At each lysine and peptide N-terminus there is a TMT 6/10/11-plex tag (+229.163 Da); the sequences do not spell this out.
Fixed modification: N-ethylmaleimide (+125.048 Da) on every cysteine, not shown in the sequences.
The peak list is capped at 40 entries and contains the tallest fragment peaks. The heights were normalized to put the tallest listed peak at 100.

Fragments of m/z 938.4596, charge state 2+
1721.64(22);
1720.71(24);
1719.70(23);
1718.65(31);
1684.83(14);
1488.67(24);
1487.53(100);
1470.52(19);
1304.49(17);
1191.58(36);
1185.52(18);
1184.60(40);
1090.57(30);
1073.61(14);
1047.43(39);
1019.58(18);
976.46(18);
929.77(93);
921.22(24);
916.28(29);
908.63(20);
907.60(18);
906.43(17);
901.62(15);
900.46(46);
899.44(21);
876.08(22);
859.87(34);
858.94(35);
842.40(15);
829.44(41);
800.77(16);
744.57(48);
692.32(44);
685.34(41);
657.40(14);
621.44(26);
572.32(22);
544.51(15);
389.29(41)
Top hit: NCLTNFHGMDLTR [near certain, 99%]
Formula: C77[13C]4H127N22[15N]O24S2
Precursor error: +4.1 ppm
Explained intensity: 65%
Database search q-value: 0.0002
Residues whose order the peaks leave open: N1-C2, M9-D10, L11-R13
Interpreted peaks: 389.29 y3; 572.32 b2; 621.44 b8(2+); 657.40 a3; 685.34 b3; 692.32 y6; 744.57 b10(2+); 829.44 y7; 900.46 b5; 901.62 b5 isotope; 929.77 precursor-H2O(2+); 976.46 y8; 1019.58 a6; 1047.43 b6; 1090.57 y9; 1184.60 b7; 1185.52 b7 isotope; 1191.58 y10; 1487.53 b10; 1488.67 b10 isotope; 1684.83 b12-NH3

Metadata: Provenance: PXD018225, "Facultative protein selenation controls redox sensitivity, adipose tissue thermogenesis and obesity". The specimen is from Mus musculus. The sample was digested using trypsin. MS instrument: LTQ Orbitrap Velos | fragmentation: CID. Fragment masses are of low resolution, good to about 0.5 m/z.